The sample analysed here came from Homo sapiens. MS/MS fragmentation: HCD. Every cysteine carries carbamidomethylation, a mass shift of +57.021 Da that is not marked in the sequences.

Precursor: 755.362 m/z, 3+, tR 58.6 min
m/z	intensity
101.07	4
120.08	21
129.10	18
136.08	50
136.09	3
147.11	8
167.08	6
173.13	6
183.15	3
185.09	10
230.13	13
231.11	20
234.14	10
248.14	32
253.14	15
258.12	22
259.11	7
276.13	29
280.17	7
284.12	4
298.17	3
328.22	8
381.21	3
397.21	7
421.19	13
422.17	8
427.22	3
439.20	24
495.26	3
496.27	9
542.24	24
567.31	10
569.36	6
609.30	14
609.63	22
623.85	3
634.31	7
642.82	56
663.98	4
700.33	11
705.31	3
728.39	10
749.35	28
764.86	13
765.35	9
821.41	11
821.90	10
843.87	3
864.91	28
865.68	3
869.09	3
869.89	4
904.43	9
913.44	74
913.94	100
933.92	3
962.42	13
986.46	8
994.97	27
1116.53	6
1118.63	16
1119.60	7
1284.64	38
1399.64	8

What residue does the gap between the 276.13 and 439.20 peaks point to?
The interval measures 163.07 and matches tyrosine (Y), residue mass 163.06.

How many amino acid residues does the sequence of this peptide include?
Its length is 19 residues.

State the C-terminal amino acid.
Lysine (K)

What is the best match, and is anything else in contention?
  QFYPSLEDPASSRYQNFSK	99%

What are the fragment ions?
147.11 [y1]; 234.14 [y2]; 381.21 [y3]; 495.26 [y4]; 1116.53 [y9]; 1284.64 [y11]; 642.82 [y11^2]; 700.33 [y12^2]; 764.86 [y13^2]; 821.41 [y14^2]; 864.91 [y15^2]; 913.44 [y16^2]; 609.30 [y16^3]; 994.97 [y17^2]; 276.13 [b2]; 439.20 [b3]; 129.10 [y1-18]; 634.31 [y11-17^2]; 904.43 [y16-18^2]; 986.46 [y17-17^2]; 258.12 [b2-18]; 259.11 [b2-17]; 421.19 [b3-18]; 422.17 [b3-17]; 962.42 [b8-18]; 933.92 [b16-17^2]; 101.07 [a1]; 248.14 [a2]; 749.35 [precursor-18^3]; 167.08 [internal PS-18]; 185.09 [internal PS]; 280.17 [internal PSL-18]; 284.12 [internal DPA]; 298.17 [internal PSL]; 427.22 [internal PSLE]; 542.24 [internal PSLED]; 120.08 [imm F]; 136.08 [imm Y]; 609.63 [y16^3+i]; 913.94 [y16^2+i]